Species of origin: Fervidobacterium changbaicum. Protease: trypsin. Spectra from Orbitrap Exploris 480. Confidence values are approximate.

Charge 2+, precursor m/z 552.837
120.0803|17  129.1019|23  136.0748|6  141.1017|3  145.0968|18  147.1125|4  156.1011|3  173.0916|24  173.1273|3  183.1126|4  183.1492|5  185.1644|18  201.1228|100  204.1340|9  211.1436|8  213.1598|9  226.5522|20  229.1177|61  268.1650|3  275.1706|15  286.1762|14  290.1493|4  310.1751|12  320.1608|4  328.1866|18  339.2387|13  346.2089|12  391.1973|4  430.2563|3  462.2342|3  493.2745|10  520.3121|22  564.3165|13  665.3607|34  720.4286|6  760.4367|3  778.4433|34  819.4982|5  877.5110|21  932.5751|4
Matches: {"TALVSIPLKY": 0.99}
PTMs: none
Elemental formula: C53H89N11O14
Explained intensity: 19%
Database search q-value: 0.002
Termini: one end was not made by the enzyme
Order not shown by the fragments: T1-A2, S5-I6, P7-L8, K9-Y10
Peak annotations:
m/z 310.1751: y2
m/z 520.3121: y4
m/z 720.4286: y6
m/z 819.4982: y7
m/z 932.5751: y8
m/z 173.0916: b2
m/z 286.1762: b3
m/z 268.1650: b3-H2O
m/z 145.0968: a2
m/z 136.0748: immonium Y